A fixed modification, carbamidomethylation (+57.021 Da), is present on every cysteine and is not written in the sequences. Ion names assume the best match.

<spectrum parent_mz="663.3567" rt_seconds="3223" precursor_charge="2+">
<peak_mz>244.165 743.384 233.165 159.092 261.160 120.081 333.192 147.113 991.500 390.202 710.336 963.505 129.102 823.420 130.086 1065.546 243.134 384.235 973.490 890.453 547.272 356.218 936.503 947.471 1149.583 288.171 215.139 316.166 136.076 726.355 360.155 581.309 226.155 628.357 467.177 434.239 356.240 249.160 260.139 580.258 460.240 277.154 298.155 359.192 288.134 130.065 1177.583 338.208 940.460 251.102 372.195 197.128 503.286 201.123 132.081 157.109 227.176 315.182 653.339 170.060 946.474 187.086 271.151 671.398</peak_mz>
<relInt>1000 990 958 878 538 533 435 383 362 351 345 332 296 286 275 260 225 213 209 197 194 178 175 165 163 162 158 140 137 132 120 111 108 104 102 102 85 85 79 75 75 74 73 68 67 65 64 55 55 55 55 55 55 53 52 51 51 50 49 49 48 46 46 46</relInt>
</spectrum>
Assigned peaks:
| m/z | ion |
|---|---|
| 244.165 | y2 |
| 233.165 | a2 |
| 261.160 | b2 |
| 120.081 | imm. F |
| 147.113 | y1 |
| 390.202 | b3 |
| 710.336 | y6 |
| 129.102 | y1-H2O |
| 823.420 | y7 |
| 130.086 | y1-NH3 |
| 1065.546 | y9 |
| 243.134 | int(LE) |
| 547.272 | y5 |
| 356.218 | int(LEI) |
| 936.503 | y8 |
| 215.139 | int(LE-CO) |
| 136.076 | imm. Y |
| 581.309 | y10-NH3 2+ |
| 226.155 | y2-H2O |
| 467.177 | int(YSTD) |
| 249.160 | int(LY-CO) |
| 460.240 | y4 |
| 277.154 | int(LY) |
| 359.192 | y3 |
| 338.208 | int(LEI-H2O) |
| 251.102 | int(YS) |
| 372.195 | b3-H2O |
| 503.286 | b4 |
| 227.176 | int(IL) |
Putative peptide: FLEILYSTDPK
ID confidence: high
Molecular formula: C63H96N12O19; Mass error: +5.6 ppm; Explained intensity: 55%; From protein: Deoxynucleoside triphosphate triphosphohydrolase SAMHD1 (SAMHD1, Q9Y3Z3); Neutral mass: 1324.699 Da; Residues the ladder does not order: F1-L2

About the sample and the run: Sample: Homo sapiens. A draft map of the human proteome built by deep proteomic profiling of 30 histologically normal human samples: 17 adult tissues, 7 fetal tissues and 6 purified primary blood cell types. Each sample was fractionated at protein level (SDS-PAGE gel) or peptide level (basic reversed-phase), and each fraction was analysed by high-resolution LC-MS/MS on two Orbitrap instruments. Experimental condition: clinical group: histologically normal; time: adult; material: monocytes; extract: basic reversed-phase peptide fractionation; method: basic reversed-phase fractionation, LTQ Orbitrap Elite; fraction: 05. The experiment used HCD for fragmentation.